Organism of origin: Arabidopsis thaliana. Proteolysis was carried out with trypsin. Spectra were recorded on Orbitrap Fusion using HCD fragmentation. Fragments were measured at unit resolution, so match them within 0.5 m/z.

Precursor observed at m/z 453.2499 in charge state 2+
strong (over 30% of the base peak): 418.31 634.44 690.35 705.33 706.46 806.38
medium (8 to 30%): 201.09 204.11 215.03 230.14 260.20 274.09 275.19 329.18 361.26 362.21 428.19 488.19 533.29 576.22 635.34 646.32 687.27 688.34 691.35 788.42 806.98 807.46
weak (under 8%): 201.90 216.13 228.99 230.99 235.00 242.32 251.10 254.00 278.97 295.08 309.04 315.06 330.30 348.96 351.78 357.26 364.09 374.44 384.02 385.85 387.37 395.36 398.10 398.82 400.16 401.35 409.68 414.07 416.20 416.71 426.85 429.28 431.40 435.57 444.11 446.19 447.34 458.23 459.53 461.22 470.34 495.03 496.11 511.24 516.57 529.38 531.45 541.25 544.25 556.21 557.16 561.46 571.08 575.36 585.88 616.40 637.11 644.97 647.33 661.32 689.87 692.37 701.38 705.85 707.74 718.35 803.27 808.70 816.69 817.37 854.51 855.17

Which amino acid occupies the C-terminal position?
Lysine (K).

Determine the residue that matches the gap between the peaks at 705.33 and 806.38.
A difference of 101.05 is observed; it matches threonine (T), residue mass 101.05.

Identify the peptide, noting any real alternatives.
1. VTATDGTIK [99%]

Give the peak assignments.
[(201.09, "b(2)"), (260.20, "y(2)"), (361.26, "y(3)"), (418.31, "y(4)"), (488.19, "b(5)"), (533.29, "y(5)"), (634.44, "y(6)"), (635.34, "y(6) M+1"), (646.32, "b(7)"), (647.33, "b(7) M+1"), (705.33, "y(7)"), (788.42, "y(8)-H2O"), (806.38, "y(8)")]

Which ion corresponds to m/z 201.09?
mz=201.09; ion=b(2); description=the first 2 residues (VT), charge 1+

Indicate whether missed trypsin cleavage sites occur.
Count: 0.

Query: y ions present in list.
y2, y3, y4, y5, y6, y7 and y8.

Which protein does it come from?
Radical SAM superfamily protein (At2g39670, F4IVY6), residues 134 to 142.